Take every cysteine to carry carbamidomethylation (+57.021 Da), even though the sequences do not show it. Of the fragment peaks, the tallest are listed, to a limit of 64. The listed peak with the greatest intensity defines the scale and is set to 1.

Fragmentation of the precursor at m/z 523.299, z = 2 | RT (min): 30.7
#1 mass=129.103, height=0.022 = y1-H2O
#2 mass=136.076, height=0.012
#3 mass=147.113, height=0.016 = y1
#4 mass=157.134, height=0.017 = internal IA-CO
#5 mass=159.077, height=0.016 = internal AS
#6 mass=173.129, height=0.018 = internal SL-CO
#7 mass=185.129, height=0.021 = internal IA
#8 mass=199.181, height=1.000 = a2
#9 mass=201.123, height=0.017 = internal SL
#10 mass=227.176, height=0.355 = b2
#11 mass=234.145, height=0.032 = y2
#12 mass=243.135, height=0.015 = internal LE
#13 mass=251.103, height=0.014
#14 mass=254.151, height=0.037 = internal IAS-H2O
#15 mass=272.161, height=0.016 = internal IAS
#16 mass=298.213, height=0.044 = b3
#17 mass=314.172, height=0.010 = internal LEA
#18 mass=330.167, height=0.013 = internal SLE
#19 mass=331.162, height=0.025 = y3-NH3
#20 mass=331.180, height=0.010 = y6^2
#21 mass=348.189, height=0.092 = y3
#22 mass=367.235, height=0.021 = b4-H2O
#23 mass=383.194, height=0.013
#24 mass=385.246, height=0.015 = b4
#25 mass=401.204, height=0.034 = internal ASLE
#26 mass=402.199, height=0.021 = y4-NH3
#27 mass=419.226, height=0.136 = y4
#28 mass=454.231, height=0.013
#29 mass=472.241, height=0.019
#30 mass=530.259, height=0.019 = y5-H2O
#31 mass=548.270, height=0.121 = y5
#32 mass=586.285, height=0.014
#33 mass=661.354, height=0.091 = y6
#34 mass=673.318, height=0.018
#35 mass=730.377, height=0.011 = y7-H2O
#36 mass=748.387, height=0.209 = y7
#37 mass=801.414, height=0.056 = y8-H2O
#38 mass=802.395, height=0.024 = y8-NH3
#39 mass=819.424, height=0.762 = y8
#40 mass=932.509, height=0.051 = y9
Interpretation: LIASLEANSK
Est. probability: 99%
Modifications: none
Elemental formula: C45H80N12O16
Share of listed intensity explained: 97%
Bonds covered: 9 of 9
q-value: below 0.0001
Observed mass: 1044.583 Da
Order not shown by the fragments: none

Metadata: The study covers Sulfurospirillum multivorans and Sulfurospirillum cavolei NBRC 109482. Conditions of this sample: material: cells; extract: crude extract, short SDS gel cleanup. Digest: trypsin. Acquisition: HCD on Orbitrap Fusion.